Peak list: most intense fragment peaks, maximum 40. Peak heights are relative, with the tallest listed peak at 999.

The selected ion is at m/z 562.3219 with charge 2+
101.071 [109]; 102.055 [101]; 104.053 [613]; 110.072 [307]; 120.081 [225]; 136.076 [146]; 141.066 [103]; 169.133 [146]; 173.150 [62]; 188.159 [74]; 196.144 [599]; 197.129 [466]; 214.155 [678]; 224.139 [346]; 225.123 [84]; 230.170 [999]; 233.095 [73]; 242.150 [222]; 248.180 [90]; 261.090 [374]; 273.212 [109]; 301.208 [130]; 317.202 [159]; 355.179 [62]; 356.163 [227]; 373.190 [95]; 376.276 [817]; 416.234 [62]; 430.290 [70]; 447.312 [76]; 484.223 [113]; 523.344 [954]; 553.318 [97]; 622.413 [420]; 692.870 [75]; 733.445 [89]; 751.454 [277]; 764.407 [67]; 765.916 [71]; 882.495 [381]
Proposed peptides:
1. QLMEVFK(tmt) | 99%
Chemical formula: C49[13C]4H87N10[15N]O13S; Mass error: -1.6 ppm; Explained intensity: 72%; Cleavages seen: 5 of 6; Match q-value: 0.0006; Neutral mass: 1122.629 Da
What each peak is: {"230.170": "tag ion", "523.344": "y2+", "376.276": "y1+", "214.155": "a2+", "104.053": "imm. M", "622.413": "y3+", "882.495": "y5+", "261.090": "ME internal", "224.139": "b2-H2O+", "751.454": "y4+", "356.163": "b3-NH3+", "120.081": "imm. F", "242.150": "b2+", "484.223": "b4-H2O+", "101.071": "a1+", "102.055": "imm. E", "553.318": "prec-H2O++", "373.190": "b3+", "733.445": "y4-H2O+", "225.123": "b2-NH3+", "233.095": "ME-CO internal", "355.179": "b3-H2O+"}

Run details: This sample is of Canis lupus familiaris origin. Conditions of this sample: material: cerebrospinal fluid. Proteins were subjected to digestion with trypsin. Measured on Q Exactive Plus.